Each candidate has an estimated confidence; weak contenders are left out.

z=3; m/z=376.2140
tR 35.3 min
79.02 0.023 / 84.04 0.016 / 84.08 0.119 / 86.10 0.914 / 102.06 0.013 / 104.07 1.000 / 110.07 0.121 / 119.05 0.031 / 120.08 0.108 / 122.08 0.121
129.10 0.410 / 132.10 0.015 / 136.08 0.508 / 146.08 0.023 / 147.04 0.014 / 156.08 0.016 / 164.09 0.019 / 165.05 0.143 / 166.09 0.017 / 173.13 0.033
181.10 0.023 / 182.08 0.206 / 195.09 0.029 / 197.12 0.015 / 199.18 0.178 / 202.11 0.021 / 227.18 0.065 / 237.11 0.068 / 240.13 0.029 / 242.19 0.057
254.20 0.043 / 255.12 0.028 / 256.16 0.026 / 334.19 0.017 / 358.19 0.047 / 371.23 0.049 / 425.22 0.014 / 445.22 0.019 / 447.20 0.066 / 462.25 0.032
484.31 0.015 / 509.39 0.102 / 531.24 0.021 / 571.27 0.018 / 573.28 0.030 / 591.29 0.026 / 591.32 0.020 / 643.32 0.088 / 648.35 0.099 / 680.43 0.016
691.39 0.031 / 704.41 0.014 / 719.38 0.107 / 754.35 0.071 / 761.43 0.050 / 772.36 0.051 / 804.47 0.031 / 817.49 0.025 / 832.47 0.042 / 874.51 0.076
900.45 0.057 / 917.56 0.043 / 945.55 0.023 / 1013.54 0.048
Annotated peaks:
y1 +Y 182.08
y4 +HGA 447.20
y6 +PV 643.32
y7 +E 772.36
y8 +K 900.45
y9 +L 1013.54
b2 +IL 227.18
b4 +KE 484.31
b6 +PV 680.43
b7 +H 817.49
b8 +G 874.51
b9 +A 945.55
y7-H2O 754.35
a2 199.18
a9 917.56
HG internal 195.09
LK internal 242.19
PVH internal 334.19
LKE internal 371.23
PVHGA internal 462.25
immonium E-H2O 84.04
immonium K-NH3 84.08
immonium L/I 86.10
immonium E 102.06
immonium H 110.07
immonium Y 136.08
Best match: ILKEPVHGAY
Match confidence: 0.99
Modifications: none; Calculated mass: 1125.6182 Da; Error: +1.7 ppm; Cleavages seen: 8 of 9; Protein match: Gag-pol polyprotein (A0A0H5BM90); Residues: 461-470; Measured neutral mass: 1125.620 Da

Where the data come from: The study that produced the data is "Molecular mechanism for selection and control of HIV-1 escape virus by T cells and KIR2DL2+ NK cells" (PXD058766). Species listed for the study: Homo sapiens and Human immunodeficiency virus 1. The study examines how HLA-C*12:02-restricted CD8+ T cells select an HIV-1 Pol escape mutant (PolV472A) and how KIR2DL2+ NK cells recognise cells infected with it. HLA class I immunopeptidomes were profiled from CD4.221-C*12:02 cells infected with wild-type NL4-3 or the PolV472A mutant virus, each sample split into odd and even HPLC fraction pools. Experimental condition: strain: CD4.221-C*12:02; material: B lymphoblastoid cells; treatment: HIV-1 NL4-3 PolV472A infection; genotype: virus Pol V472A mutant; time: 3 days post infection; extract: HLA class I peptides (W6/32 immunoprecipitation); fraction: odd fraction pool. Take into account that no protease digestion was applied to these peptides. Acquisition instrument: Q Exactive HF.